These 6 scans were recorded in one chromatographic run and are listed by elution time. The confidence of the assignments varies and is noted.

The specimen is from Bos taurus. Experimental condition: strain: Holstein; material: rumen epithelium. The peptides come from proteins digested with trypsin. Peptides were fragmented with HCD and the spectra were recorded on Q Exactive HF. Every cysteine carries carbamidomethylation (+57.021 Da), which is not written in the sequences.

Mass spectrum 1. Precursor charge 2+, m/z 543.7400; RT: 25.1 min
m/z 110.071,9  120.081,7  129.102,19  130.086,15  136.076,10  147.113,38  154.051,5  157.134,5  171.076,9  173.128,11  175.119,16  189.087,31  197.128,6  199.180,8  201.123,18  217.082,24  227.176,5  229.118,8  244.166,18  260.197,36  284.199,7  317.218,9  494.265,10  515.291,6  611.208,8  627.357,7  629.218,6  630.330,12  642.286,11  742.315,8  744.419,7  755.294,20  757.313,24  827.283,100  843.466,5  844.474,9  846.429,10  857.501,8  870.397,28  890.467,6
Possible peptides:
* SEIDMNDIK with a sodium ion in place of a proton (+21.982 Da); the site is not settled [90%]
Measured neutral mass: 1085.465 Da
Peak annotations: 147.11 -> y(1), 260.20 -> y(2), 757.31 -> y(6), 870.40 -> y(7), 217.08 -> b(2), 827.28 -> b(7), 129.10 -> y(1)-H2O, 130.09 -> y(1)-NH3, 189.09 -> a(2), 201.12 -> internal-DI-CO, 229.12 -> internal-DI

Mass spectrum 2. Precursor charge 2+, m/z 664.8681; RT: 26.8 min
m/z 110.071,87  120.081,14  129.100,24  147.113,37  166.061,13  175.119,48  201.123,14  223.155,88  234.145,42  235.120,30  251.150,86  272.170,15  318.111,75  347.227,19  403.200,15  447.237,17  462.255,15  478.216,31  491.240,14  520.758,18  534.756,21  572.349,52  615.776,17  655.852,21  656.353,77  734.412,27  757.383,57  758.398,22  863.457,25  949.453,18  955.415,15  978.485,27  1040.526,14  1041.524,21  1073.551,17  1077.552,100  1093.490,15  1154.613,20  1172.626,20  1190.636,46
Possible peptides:
* RVSVEADINGLR [85%]
PTMs: none
Elemental formula: C55H97N19O19
Calculated monoisotopic mass: 1327.7208 Da
Error: +0.6 ppm
Measured neutral mass: 1327.722 Da
Peak annotations: 175.12 -> y(1), 572.35 -> y(5), 1073.55 -> y(10), 1172.63 -> y(11), 757.38 -> b(7), 1041.52 -> b(10), 1154.61 -> b(11), 655.85 -> precursor-H2O++, 656.35 -> precursor-NH3++

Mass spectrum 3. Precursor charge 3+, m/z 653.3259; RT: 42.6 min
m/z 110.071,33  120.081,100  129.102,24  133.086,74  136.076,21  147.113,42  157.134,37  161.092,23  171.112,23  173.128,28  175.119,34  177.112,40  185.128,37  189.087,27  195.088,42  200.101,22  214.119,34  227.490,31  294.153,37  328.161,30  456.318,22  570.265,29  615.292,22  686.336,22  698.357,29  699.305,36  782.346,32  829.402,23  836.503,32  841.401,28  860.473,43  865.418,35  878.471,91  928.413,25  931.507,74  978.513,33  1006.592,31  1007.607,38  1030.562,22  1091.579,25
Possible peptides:
* GHVFEETQVAGT(-h2o)PMFVVK [75%]
Measured neutral mass: 1956.956 Da
Peak annotations: 147.11 -> y(1), 173.13 -> y(3)++, 860.47 -> y(8), 931.51 -> y(9), 1030.56 -> y(10), 195.09 -> b(2), 294.15 -> b(3), 570.27 -> b(5), 699.31 -> b(6), 928.41 -> b(8), 129.10 -> y(1)-H2O, 782.35 -> b(7)-H2O, 110.07 -> immonium H, 120.08 -> immonium F

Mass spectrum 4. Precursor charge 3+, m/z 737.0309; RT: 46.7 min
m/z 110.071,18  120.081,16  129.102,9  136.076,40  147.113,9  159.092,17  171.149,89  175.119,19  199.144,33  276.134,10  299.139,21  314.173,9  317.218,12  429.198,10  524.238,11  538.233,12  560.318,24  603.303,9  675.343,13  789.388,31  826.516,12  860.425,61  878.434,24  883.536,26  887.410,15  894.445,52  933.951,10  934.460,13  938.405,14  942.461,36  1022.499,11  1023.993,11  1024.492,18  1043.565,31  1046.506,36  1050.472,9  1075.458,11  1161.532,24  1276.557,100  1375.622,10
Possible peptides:
* RLEEETEYLN(deam)SQLEDAIR [55%]
* RLEEETEYLNSQLEDAIR as its M+1 isotope [10%]
* RLEEETEYLNSQ(deam)LEDAIR [5%]
Measured neutral mass: 2208.071 Da
Peak annotations for the first candidate: 175.12 -> y(1), 603.30 -> y(5), 1046.51 -> y(9), 887.41 -> b(7), 1050.47 -> b(8), 136.08 -> immonium Y

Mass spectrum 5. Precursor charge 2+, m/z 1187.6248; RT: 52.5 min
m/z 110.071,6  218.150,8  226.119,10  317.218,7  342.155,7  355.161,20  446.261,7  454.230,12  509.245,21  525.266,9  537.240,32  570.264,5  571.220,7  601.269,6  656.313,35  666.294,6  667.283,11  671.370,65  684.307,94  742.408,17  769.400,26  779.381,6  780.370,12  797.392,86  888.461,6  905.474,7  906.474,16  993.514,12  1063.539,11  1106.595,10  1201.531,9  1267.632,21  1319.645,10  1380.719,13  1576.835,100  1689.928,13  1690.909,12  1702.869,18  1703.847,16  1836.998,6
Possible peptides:
* LNDGHFIPVLGFGTYAPQEVAK as its M+1 isotope [99%]
PTMs: none
Elemental formula: C111H165N27O31
Calculated monoisotopic mass: 2372.2165 Da
Measured neutral mass: 2373.235 Da (M+1 peak)
Peak annotations: 218.15 -> y(2), 317.22 -> y(3), 446.26 -> y(4), 671.37 -> y(6), 742.41 -> y(7), 905.47 -> y(8), 1063.54 -> y(10), 1267.63 -> y(12), 1380.72 -> y(13), 1576.84 -> y(15), 1689.93 -> y(16), 1837.00 -> y(17), 537.24 -> b(5), 684.31 -> b(6), 797.39 -> b(7), 993.51 -> b(9), 1106.60 -> b(10), 1702.87 -> b(16), 666.29 -> b(6)-H2O, 667.28 -> b(6)-NH3, 779.38 -> b(7)-H2O, 780.37 -> b(7)-NH3, 509.25 -> a(5), 656.31 -> a(6), 769.40 -> a(7), 226.12 -> internal-PQ, 342.16 -> internal-GHF, 355.16 -> internal-PQE, 454.23 -> internal-PQEV, 525.27 -> internal-PQEVA, 110.07 -> immonium H, 906.47 -> y(8) 13C

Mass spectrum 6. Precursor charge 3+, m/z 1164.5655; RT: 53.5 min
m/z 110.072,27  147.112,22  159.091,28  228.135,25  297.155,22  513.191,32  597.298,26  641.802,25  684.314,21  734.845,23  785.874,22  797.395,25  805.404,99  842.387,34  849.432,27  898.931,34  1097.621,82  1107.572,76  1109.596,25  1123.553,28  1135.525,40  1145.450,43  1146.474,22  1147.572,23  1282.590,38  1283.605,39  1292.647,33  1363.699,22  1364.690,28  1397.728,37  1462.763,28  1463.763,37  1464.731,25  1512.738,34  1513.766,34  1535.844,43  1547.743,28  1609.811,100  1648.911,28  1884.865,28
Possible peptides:
* FN(deam)GGGHINHSIFWTNLSPNGGGEPQGELLEAIK [85%]
PTMs: deamidation on N2
Elemental formula: C156H231N43O49
Calculated monoisotopic mass: 3490.6906 Da
Error: -4.6 ppm
Measured neutral mass: 3490.675 Da
Peak annotations: 147.11 -> y(1), 1097.62 -> y(10), 1397.73 -> y(14), 684.31 -> b(7), 1135.53 -> b(11), 1282.59 -> b(12), 641.80 -> b(12)++, 734.85 -> b(13)++, 842.39 -> b(15)++, 898.93 -> b(16)++, 110.07 -> immonium H, 159.09 -> immonium W, 1283.61 -> b(12) 13C